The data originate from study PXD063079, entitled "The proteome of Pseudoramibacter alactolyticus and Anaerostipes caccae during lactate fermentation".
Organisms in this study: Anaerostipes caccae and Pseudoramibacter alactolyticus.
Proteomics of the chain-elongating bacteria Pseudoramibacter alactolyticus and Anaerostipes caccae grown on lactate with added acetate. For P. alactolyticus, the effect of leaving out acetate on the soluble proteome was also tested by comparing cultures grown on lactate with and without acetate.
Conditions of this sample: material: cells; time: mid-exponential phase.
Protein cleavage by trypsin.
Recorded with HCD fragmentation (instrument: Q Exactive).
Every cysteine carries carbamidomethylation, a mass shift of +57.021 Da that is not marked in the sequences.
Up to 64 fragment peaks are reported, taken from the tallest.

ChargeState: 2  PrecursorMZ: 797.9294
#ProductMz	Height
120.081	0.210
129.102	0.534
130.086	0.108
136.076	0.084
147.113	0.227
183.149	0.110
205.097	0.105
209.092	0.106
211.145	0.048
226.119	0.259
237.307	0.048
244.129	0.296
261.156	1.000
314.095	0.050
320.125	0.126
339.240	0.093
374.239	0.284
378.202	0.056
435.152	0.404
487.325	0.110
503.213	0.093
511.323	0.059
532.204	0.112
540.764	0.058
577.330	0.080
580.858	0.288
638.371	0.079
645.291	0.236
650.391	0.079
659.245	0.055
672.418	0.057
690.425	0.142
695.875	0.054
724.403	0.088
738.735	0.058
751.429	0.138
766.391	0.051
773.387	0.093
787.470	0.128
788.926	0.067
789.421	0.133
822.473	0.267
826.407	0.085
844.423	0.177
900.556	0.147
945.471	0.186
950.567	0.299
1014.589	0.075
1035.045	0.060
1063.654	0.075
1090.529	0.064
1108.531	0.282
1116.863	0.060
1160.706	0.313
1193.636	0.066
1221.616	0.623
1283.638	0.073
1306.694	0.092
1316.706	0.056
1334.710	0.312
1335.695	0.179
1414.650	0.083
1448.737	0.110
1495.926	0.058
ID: FGDDPIKATYLINK
Posterior probability: 0.99
Formula: C74H115N17O22
Intensity explained: 80%
Cleavages seen: 13 of 13
Organism: Anaerostipes caccae
Precursor neutral mass: 1593.844 Da
Residues the ladder does not order: none
Assigned peaks:
120.081,Imm-F
129.102,y1-H2O
130.086,y1-NH3
136.076,Imm-Y
147.113,y1
183.149,int PI-CO
205.097,b2
211.145,int PI
244.129,y2-NH3
261.156,y2
320.125,b3
339.240,int PIK
374.239,y3
378.202,int TYL
435.152,b4
487.325,y4
511.323,int PIKAT
532.204,b5
580.858,y10++
638.371,y11++
645.291,b6
650.391,y5
695.875,y12++
724.403,y13++
751.429,y6
773.387,b7
788.926,precursor-H2O++
789.421,precursor-NH3++
822.473,y7
826.407,b8-H2O
844.423,b8
945.471,b9
950.567,y8
1063.654,y9
1090.529,b10-H2O
1108.531,b10
1160.706,y10
1221.616,b11
1316.706,b12-H2O
1334.710,b12
1448.737,b13